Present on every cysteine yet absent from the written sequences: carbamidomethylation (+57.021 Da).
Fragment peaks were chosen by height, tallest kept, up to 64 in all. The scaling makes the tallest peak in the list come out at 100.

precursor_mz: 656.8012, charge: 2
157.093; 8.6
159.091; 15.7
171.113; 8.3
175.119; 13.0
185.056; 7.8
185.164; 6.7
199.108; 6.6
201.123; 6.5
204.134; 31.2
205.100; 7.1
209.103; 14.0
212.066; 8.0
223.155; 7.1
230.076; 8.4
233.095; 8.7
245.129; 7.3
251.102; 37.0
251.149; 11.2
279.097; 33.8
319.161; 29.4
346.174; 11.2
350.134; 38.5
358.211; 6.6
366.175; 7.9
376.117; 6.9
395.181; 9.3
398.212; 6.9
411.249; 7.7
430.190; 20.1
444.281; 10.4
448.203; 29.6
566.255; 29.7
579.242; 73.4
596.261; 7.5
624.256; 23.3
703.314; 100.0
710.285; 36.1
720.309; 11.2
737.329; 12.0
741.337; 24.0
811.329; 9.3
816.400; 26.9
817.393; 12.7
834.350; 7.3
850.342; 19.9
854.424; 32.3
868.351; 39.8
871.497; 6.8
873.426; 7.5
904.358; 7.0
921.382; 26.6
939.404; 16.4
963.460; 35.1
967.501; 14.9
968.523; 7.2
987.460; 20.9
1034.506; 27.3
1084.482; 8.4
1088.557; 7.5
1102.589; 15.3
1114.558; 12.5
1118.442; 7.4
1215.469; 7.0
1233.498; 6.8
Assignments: 175.119 -> y1 +R; 566.255 -> y4 +FED; 703.314 -> y5 +H; 816.400 -> y6 +I; 963.460 -> y7 +F; 1034.506 -> y8 +A; 279.097 -> b2 +DY; 350.134 -> b3 +A; 251.102 -> a2
Candidates: {"DYAFIHFEDR": 0.99}
Elemental formula: C61H81N15O18 | Error: -0.4 ppm | Explained intensity: 30% | Measured neutral mass: 1311.588 Da

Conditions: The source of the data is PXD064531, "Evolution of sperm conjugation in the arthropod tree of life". Conditions of this sample: organism: Lepyronia quadrangularis; material: spermatostyles (pooled from several males); extract: SDS-PAGE gel slice, in-gel tryptic digest; fraction: gel slice 2. Digest: trypsin. Mass spectrometer used: Orbitrap Fusion Lumos.